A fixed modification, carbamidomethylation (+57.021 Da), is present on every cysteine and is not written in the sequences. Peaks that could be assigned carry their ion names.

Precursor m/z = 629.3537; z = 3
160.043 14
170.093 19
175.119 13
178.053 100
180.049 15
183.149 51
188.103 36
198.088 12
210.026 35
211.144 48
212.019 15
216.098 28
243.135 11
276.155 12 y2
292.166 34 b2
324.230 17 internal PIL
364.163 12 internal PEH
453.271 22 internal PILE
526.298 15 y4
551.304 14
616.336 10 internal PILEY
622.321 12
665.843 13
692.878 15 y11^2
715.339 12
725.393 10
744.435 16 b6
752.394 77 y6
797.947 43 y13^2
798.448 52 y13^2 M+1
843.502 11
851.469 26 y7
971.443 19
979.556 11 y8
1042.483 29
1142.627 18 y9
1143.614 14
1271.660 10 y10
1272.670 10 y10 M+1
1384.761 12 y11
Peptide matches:
1) YKPILEYKVPEHIEK (99%)
Chemical formula: C90H140N20O24
Calculated mass: 1885.0349 Da
Error: +2.3 ppm
Bond coverage: 9 of 14
Order taken from the database: Y1-K2, P3-I4, P10-E11, H12-I13, E14-K15

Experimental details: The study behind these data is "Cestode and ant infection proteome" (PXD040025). The biological source of the sample is Temnothorax nylanderi. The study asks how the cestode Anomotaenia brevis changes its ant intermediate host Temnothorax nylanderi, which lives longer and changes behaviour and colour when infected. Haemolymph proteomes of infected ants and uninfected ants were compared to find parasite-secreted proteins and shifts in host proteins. Proteolysis was carried out with trypsin. Spectra were recorded on Q Exactive HF using HCD fragmentation.